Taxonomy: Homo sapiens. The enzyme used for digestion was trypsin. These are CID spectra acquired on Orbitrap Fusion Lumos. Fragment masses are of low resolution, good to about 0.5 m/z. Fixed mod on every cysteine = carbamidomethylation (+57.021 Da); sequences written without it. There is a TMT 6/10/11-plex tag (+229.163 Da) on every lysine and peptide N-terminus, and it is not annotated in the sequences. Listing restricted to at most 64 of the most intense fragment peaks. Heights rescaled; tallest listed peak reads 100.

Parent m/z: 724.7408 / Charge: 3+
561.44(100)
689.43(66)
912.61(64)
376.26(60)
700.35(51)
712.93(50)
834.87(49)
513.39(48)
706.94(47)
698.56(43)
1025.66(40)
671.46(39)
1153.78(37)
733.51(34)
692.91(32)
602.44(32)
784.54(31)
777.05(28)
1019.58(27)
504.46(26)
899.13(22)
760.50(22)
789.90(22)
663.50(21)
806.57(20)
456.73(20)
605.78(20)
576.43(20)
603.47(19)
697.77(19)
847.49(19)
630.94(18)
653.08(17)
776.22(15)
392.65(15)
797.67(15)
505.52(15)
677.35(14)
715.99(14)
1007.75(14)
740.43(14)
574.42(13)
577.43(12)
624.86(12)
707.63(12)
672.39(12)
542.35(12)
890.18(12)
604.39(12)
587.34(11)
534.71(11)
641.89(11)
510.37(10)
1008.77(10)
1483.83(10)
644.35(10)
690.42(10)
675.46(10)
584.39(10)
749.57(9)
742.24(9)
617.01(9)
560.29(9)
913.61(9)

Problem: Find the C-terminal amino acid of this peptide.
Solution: Lysine, written K.

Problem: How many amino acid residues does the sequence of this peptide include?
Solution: 16 amino acid residues.

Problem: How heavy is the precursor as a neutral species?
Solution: A neutral mass of 2171.201 Da follows from (m/z − 1.00728) × 3.

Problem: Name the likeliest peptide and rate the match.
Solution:
1. VNVELQLQGDSAQGQK [99%]

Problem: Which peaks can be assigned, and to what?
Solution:
| m/z | ion |
|---|---|
| 376.26 | y1 |
| 504.46 | y2 |
| 510.37 | y8^2+ |
| 513.39 | b7^2+ |
| 542.35 | b3 |
| 561.44 | y3 |
| 574.42 | y9^2+ |
| 605.78 | b9^2+ |
| 630.94 | y10^2+ |
| 663.50 | b10^2+ |
| 671.46 | b4 |
| 672.39 | b4 iso1 |
| 689.43 | y4 |
| 690.42 | y4 iso1 |
| 706.94 | b11^2+ |
| 733.51 | b12-18^2+ |
| 760.50 | y5 |
| 784.54 | b5 |
| 797.67 | b13-18^2+ |
| 806.57 | b13^2+ |
| 834.87 | b14^2+ |
| 847.49 | y6 |
| 890.18 | b15-18^2+ |
| 899.13 | b15^2+ |
| 912.61 | b6 |
| 913.61 | b6 iso1 |
| 1007.75 | b7-18 |
| 1008.77 | b7-18 iso1 |
| 1019.58 | y8 |
| 1025.66 | b7 |
| 1153.78 | b8 |
| 1483.83 | b12 |

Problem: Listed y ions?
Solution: y1, y2, y3, y4, y5, y6, y8, y9 and y10.

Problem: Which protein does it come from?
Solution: Centrosome-associated protein CEP250 (CEP250, Q9BV73), residues 492 to 507.